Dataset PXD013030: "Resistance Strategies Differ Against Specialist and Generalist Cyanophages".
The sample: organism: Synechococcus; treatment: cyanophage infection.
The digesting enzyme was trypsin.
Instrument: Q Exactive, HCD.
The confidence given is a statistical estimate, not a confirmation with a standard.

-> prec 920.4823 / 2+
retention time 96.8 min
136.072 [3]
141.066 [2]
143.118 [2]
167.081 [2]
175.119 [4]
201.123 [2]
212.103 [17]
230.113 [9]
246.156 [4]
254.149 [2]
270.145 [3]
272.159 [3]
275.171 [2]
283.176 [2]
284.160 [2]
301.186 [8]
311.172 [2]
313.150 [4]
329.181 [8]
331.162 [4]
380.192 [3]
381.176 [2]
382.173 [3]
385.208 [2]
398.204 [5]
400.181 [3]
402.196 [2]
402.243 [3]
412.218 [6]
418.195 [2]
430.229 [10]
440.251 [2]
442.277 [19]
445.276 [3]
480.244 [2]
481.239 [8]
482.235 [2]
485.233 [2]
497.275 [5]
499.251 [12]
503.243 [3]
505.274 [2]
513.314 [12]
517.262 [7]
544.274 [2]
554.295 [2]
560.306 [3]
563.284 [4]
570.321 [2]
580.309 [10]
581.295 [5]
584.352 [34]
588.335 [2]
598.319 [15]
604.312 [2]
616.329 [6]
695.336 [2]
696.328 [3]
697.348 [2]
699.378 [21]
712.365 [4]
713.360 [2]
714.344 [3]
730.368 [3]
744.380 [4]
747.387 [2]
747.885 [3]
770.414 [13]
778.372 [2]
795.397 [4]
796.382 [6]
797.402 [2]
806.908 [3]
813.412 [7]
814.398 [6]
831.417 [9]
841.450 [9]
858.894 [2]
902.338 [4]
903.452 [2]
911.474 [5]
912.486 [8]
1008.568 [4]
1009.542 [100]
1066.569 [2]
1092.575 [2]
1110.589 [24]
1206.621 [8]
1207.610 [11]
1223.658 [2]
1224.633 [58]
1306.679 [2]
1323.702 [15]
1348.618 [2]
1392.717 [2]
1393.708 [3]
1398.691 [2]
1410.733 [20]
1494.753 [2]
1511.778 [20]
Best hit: GTAVTSVNTPAAAN[Deamidated]AAPVAR - high
Monoisotopic mass: 1838.9486 Da
Precursor mass error: +0.8 ppm
Cleavages seen: 16 of 19
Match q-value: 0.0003
Measured neutral mass: 1838.950 Da
Labelled peaks: 175.12: y1, 246.16: y2, 442.28: y4, 513.31: y5, 584.35: y6, 699.38: y7, 770.41: y8, 841.45: y9, 912.49: y10, 1009.54: y11, 505.27: y11^2+, 1110.59: y12, 1224.63: y13, 1323.70: y14, 1410.73: y15, 1511.78: y16, 230.11: b3, 329.18: b4, 430.23: b5, 517.26: b6, 616.33: b7, 730.37: b8, 831.42: b9, 1398.69: b16, 1092.58: y12-H2O, 1206.62: y13-H2O, 1207.61: y13-NH3, 604.31: y13-NH3^2+, 1306.68: y14-NH3, 1392.72: y15-H2O, 1393.71: y15-NH3, 1494.75: y16-NH3, 747.39: y16-H2O^2+, 747.89: y16-NH3^2+, 141.07: b2-H2O, 212.10: b3-H2O, 311.17: b4-H2O, 412.22: b5-H2O, 499.25: b6-H2O, 598.32: b7-H2O, 712.37: b8-H2O, 813.41: b9-H2O, 814.40: b9-NH3, 301.19: a4, 588.34: a7, 911.47: prec-H2O^2+, 201.12: internal VT, 254.15: internal TAV-H2O, 270.15: internal TPA, 272.16: internal TAV, 313.15: internal NTP, 402.20: internal TSVN